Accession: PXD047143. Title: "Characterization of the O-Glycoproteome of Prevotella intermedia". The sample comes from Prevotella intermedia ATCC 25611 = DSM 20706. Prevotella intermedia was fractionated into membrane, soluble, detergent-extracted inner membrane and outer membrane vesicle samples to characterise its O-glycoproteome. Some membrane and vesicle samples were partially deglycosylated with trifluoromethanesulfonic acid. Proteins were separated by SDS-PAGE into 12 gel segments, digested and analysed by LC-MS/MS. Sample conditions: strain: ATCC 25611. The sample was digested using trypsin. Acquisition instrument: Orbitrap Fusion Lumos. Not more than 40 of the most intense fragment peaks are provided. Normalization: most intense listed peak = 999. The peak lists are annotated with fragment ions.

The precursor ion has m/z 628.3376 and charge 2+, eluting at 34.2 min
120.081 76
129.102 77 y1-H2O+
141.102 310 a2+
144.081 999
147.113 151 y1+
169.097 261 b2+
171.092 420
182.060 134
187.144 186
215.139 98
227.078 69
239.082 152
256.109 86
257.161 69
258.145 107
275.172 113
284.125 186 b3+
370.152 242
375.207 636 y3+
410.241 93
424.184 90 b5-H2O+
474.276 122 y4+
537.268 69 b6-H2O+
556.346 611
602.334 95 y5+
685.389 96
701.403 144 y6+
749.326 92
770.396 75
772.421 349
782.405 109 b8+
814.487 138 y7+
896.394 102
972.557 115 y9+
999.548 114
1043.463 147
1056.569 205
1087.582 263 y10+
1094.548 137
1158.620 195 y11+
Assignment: PADGTLVQVPMK (confidence 99%)
Modified residues: none | Molecular formula: C55H94N14O17S | Monoisotopic mass: 1254.6642 Da | Precursor mass error: -2.8 ppm | Matched intensity: 38% | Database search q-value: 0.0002 | Observed mass: 1254.661 Da